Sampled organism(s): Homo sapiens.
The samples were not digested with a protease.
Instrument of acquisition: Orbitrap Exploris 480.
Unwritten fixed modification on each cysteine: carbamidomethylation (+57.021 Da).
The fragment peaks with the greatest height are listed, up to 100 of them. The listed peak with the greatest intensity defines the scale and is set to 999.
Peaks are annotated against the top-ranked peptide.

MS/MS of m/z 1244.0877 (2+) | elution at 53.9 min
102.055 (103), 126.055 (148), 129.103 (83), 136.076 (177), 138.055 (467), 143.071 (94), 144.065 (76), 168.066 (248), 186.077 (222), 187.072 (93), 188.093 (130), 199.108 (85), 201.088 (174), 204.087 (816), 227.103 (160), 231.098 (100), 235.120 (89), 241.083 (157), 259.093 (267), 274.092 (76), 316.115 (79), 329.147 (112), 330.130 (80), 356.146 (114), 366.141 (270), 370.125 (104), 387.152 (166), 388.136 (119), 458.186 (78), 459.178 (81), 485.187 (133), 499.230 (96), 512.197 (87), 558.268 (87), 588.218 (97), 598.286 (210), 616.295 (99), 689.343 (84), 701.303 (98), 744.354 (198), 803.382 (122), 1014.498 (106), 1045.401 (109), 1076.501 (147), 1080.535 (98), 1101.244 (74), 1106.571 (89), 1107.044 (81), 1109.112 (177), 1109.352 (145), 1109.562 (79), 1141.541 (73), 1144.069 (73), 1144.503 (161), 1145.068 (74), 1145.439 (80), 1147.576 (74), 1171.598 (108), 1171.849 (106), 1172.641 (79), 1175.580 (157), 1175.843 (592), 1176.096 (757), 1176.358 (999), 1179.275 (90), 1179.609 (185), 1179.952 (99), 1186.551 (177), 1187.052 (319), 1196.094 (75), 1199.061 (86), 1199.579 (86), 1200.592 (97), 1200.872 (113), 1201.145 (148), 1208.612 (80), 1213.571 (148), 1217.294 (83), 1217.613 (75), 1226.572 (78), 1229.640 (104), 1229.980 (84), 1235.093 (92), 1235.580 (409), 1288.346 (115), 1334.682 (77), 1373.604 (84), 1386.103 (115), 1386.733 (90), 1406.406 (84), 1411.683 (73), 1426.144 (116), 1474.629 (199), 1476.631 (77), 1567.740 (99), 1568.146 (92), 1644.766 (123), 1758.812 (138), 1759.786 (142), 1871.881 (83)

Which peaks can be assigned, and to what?
y6	689.343
y7 +N	803.382
y9 +CI	1076.501
y10 +H	1213.571
y11 +C	1373.604
y12 +T	1474.629
y14 +GI	1644.766
y15 +N	1758.812
y16 +I	1871.881
b2 +AE	201.088
b3 +Q	329.147
b6 +STV	616.295
b13	1411.683
b21(2+)	1186.551
y21-18(2+)	1199.579
b6-18	598.286
precursor-18(2+)	1235.093
precursor-17(2+)	1235.580
immonium E	102.055
b21(2+)+i	1187.052

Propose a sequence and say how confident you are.
1) AEQSTVINGITCHCINGRLSCP	0.99

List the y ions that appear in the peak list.
y6, y7, y9, y10, y11, y12, y14, y15 and y16.

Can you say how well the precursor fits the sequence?
Calc. m/z 1244.0805, error +5.8 ppm.

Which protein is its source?
Mucin-6 (MUC6, Q6W4X9), residues 733 to 754.

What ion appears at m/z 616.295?
m/z 616.295 is identified as b6, representing the first 6 residues (AEQSTV), charge 1+.